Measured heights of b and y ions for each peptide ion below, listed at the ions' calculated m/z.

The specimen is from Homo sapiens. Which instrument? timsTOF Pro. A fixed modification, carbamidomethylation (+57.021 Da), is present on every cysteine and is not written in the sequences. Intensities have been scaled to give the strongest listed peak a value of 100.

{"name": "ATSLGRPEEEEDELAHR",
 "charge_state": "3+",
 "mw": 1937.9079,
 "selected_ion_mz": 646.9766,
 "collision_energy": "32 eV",
 "mz": [496.299, 755.350, 783.861, 869.411, 883.919, 934.443, 1314.581],
 "intensity": [48, 50, 52, 57, 100, 63, 41],
 "ann": ["y4", "y12++", "y13++", "y7", "y15++", "y16++", "b12"]}

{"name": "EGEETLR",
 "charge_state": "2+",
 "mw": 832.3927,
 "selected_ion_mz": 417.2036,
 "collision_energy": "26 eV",
 "mz": [288.203, 389.251, 518.293, 647.336, 704.357],
 "intensity": [5, 15, 22, 100, 4],
 "ann": ["y2", "y3", "y4", "y5", "y6"]}

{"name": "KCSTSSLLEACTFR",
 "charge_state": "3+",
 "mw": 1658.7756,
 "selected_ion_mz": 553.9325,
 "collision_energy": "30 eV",
 "mz": [564.245, 583.266, 651.277, 654.303, 764.361, 766.348, 783.345, 877.445, 896.429, 1006.487],
 "intensity": [52, 54, 19, 32, 77, 81, 100, 75, 26, 64],
 "ann": ["b5", "y4", "b6", "y5", "b7", "y13++", "y6", "b8", "y7", "b9"]}

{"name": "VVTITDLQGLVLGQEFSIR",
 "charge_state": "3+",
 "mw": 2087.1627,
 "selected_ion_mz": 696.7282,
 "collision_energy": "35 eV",
 "mz": [651.346, 779.405, 836.426, 838.454, 870.493, 949.510, 1040.599],
 "intensity": [69, 100, 72, 8, 44, 39, 51],
 "ann": ["y5", "y6", "y7", "y15++", "b8", "y8", "b10"]}

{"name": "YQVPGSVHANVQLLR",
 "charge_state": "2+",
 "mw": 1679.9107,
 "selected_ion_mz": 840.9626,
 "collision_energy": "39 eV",
 "mz": [292.129, 391.198, 529.346, 628.414, 742.457, 813.494, 868.431, 939.468, 950.553, 1049.621, 1280.638, 1290.728],
 "intensity": [100, 53, 53, 39, 43, 52, 36, 40, 35, 63, 22, 14],
 "ann": ["b2", "b3", "y4", "y5", "y6", "y7", "b8", "b9", "y8", "y9", "b12", "y12"]}

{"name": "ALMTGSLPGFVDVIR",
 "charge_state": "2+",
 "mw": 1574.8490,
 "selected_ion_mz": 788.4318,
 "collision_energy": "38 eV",
 "mz": [387.271, 417.217, 474.238, 502.298, 561.270, 601.367, 674.354, 805.457, 902.509, 975.497, 1015.594, 1102.625, 1159.647, 1260.695, 1391.735],
 "intensity": [57, 77, 57, 50, 56, 52, 31, 14, 100, 25, 7, 36, 37, 29, 18],
 "ann": ["y3", "b4", "b5", "y4", "b6", "y5", "b7", "y7", "y8", "b10", "y9", "y10", "y11", "y12", "y13"]}

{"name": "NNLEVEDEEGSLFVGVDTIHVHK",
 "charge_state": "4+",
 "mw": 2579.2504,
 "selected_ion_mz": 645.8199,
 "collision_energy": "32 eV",
 "mz": [284.172, 520.299, 570.288, 682.888, 699.331, 726.404, 754.915, 849.458, 943.400, 948.526, 1005.548, 1216.496],
 "intensity": [69, 41, 62, 50, 25, 57, 100, 26, 35, 46, 28, 14],
 "ann": ["y2", "y4", "b5", "y12++", "b6", "y13++", "y14++", "y7", "b8", "y8", "y9", "b11"]}

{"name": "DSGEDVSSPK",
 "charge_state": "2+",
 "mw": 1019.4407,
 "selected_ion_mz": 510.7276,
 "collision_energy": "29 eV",
 "mz": [389.130, 418.230, 517.298, 632.325, 761.368, 818.389],
 "intensity": [13, 46, 100, 38, 54, 33],
 "ann": ["b4", "y4", "y5", "y6", "y7", "y8"]}

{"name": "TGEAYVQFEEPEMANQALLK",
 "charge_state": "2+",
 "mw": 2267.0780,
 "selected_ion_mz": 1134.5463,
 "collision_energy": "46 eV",
 "mz": [359.156, 522.219, 621.288, 749.346, 757.457, 896.415, 1025.457, 1114.593, 1154.500, 1243.635, 1519.746, 1647.805],
 "intensity": [62, 90, 70, 66, 51, 83, 96, 49, 100, 38, 45, 47],
 "ann": ["b4", "b5", "b6", "b7", "y7", "b8", "b9", "y10", "b10", "y11", "y13", "y14"]}

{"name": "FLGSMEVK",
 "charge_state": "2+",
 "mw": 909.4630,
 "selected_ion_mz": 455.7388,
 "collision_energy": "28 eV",
 "mz": [246.181, 375.224, 506.264, 593.296, 650.318, 665.296, 763.402, 764.365],
 "intensity": [26, 31, 33, 24, 63, 28, 100, 17],
 "ann": ["y2", "y3", "y4", "y5", "y6", "b6", "y7", "b7"]}

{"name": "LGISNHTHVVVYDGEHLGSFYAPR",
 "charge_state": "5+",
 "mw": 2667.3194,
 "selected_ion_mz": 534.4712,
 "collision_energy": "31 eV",
 "mz": [272.172, 343.209, 430.722, 455.743, 480.257, 506.272, 524.272, 529.791, 579.325, 622.331, 653.341, 674.818, 723.378, 740.373, 746.881, 756.349, 797.394, 860.437, 910.478, 959.506, 1047.537, 1058.574, 1092.535],
 "intensity": [8, 26, 35, 31, 34, 84, 53, 27, 42, 28, 23, 22, 39, 29, 50, 36, 100, 44, 36, 24, 30, 31, 16],
 "ann": ["y2", "y3", "b8++", "y8++", "b9++", "y4", "y9++", "b10++", "b11++", "b6", "y5", "y12++", "b7", "y6", "b14++", "y13++", "y7", "b8", "y8", "b9", "y9", "b10", "y19++"]}